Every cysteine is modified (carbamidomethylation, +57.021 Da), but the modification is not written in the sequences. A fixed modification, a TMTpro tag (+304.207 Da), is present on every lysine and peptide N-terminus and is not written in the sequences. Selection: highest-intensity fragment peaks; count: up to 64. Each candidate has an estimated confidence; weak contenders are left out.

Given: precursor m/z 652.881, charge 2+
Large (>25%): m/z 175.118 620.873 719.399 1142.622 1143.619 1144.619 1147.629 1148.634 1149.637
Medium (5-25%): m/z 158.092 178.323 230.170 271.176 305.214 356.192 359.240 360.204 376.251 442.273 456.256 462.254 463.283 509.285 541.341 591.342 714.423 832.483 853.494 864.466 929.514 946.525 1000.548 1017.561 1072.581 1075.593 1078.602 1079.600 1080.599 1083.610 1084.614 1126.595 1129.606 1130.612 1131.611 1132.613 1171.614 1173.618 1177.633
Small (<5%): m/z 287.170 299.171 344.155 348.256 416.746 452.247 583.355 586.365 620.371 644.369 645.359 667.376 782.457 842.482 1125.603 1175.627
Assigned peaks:
ion	m/z
y1	175.118
y3	359.240
y5	586.365
y6	714.423
y7	842.482
y8	929.514
b1	376.251
b2	463.283
b3	591.342
b4	719.399
b5	832.483
b6	946.525
b7	1017.561
y1-NH3	158.092
y2-NH3	271.176
y4-NH3	456.256
a1	348.256
precursor-NH3^2	644.369
tag ion	305.214
ID: ASQQINALR (0.99)
PTMs: only the fixed ones; Chemical formula: C49[13C]7H98N16[15N]2O17; Calculated monoisotopic mass: 1303.7533 Da; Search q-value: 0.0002; Source protein: Kinesin-like protein KIF21A (KIF21A, Q7Z4S6); Protein positions: 382-390; Taxon: Homo sapiens; Neutral mass: 1303.747 Da; Residues the ladder does not order: none

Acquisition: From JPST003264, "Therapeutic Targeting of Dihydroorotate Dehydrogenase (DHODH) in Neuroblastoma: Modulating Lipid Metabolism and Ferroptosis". Organism: Homo sapiens. Cells lysed in SDC/SLS phase-transfer buffer, reduced, alkylated, Lys-C/trypsin digested, TMTpro 18-plex labelled, pooled, high-pH reversed-phase fractionated into 8 fractions; nano-LC C18 50 min gradient, Orbitrap Fusion Lumos DDA HCD MS2. Sample conditions: strain: SK-N-BE(2)C; material: cells; medium: DMEM with 10% fetal bovine serum; mixed conditions: Regorafenib vs DMSO vehicle, DHODH shRNA knockdown vs LacZ control; fraction: fraction 7. For digestion, trypsin was used. Instrument: Orbitrap Fusion Lumos, HCD.